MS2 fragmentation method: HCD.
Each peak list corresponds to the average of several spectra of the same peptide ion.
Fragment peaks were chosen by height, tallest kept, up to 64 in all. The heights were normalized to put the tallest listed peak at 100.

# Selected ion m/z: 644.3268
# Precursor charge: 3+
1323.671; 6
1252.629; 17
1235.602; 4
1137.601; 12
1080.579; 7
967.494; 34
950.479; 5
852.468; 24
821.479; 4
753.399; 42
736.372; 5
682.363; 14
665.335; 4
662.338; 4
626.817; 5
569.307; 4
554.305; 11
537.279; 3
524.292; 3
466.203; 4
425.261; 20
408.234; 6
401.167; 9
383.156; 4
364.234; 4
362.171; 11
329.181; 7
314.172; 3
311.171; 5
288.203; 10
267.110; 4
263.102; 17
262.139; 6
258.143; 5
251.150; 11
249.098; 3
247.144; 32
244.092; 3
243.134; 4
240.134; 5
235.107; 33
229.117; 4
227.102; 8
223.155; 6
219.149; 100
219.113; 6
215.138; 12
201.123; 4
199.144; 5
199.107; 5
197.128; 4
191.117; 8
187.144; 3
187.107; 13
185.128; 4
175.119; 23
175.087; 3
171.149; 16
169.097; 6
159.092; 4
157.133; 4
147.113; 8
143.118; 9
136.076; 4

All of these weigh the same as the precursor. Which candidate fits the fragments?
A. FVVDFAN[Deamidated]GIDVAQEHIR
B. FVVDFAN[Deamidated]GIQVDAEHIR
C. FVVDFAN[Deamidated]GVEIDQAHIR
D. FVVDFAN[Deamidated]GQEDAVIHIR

Best fit: A
Ion matches (b and y): 16 for A, 13 for B, 13 for C and 11 for D.

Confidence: near certain
Peak identities: y1 = 175.119, y2 = 288.203, y3 = 425.261, y4 = 554.305, y5 = 682.363, y6 = 753.399, y7 = 852.468, y8 = 967.494, y9 = 1080.579, y10 = 1137.601, y10++ = 569.307, y11 = 1252.629, y11++ = 626.817, y12 = 1323.671, y12++ = 662.338, b2 = 247.144, y3-NH3 = 408.234, y4-NH3 = 537.279, y5-NH3 = 665.335, y6-NH3 = 736.372, y11-NH3 = 1235.602, a2 = 219.149, internal-VV-CO = 171.149, internal-FA-CO = 191.117, internal-VV = 199.144, internal-ID-CO = 201.123, internal-FA = 219.113, internal-HI-CO = 223.155, internal-ID = 229.117, internal-DF-CO = 235.107, internal-AN[Deamidated]G = 244.092, internal-EH-H2O = 249.098, internal-HI = 251.150, internal-DF = 263.102, internal-EH = 267.110, internal-VVD = 314.172, internal-VDF = 362.171, internal-N[Deamidated]GID = 401.167, internal-AQEH = 466.203